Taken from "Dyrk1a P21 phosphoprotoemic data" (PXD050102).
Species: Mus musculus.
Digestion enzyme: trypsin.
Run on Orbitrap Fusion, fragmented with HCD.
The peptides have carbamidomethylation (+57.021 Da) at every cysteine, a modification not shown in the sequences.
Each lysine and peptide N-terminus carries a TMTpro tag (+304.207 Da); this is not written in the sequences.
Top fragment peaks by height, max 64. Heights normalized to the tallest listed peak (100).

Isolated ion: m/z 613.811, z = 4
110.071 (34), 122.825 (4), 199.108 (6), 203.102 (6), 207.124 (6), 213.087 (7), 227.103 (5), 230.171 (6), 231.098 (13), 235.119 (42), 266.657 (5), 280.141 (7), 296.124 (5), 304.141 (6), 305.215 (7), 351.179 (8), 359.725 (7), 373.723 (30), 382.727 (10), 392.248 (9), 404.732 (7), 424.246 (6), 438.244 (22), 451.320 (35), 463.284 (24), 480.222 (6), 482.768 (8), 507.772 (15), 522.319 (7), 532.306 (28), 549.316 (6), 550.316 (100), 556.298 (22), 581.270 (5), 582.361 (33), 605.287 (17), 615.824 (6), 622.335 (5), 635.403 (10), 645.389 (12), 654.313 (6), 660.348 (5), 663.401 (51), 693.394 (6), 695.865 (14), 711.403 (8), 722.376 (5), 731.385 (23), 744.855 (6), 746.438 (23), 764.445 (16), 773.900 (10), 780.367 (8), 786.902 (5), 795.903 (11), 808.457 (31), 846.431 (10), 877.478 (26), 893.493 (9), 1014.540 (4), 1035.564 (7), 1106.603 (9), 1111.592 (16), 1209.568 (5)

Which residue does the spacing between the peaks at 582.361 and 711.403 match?
Difference 129.042, in line with glutamate (E) (residue mass 129.043).

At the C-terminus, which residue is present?
K, lysine.

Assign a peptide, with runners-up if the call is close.
SASLTEAAAHPHS[+79.9663]PEMK, secure

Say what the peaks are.
y1 451.320
y2 582.361
y3 711.403
y4 808.457
y4^2 404.732
y7 1209.568
y7^2 605.287
y10^2 744.855
y11^2 780.367
b1 392.248
b2 463.284
b3 550.316
b4 663.401
b5 764.445
b6 893.493
b8 1035.564
b9 1106.603
b10^2 622.335
y3-H2O 693.394
y5-H3PO4 877.478
y6-H3PO4 1014.540
y6-H3PO4^2 507.772
y7-H3PO4 1111.592
y7-H3PO4^2 556.298
y9-H3PO4^2 660.348
y10-H3PO4^2 695.865
y11-H3PO4^2 731.385
y12-H3PO4^2 795.903
y13-H3PO4^2 846.431
b3-H2O 532.306
b4-H2O 645.389
b5-H2O 746.438
b13-H3PO4^2 773.900
a3 522.319
a4 635.403
internal PE-CO 199.108
internal TE-CO 203.102
internal HP-CO 207.124
internal TE-H2O 213.087
internal PE 227.103
internal TE 231.098
internal HP 235.119
internal AAH 280.141
internal AAAH 351.179
immonium H 110.071
whole tag 305.215

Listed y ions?
y1, y2, y3, y4, y7, y10 and y11.

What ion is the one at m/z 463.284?
At m/z 463.284 the ion is b2, which denotes the first 2 residues (SA), charge 1+.

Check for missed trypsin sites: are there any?
No.

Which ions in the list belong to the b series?
b1, b2, b3, b4, b5, b6, b8, b9 and b10.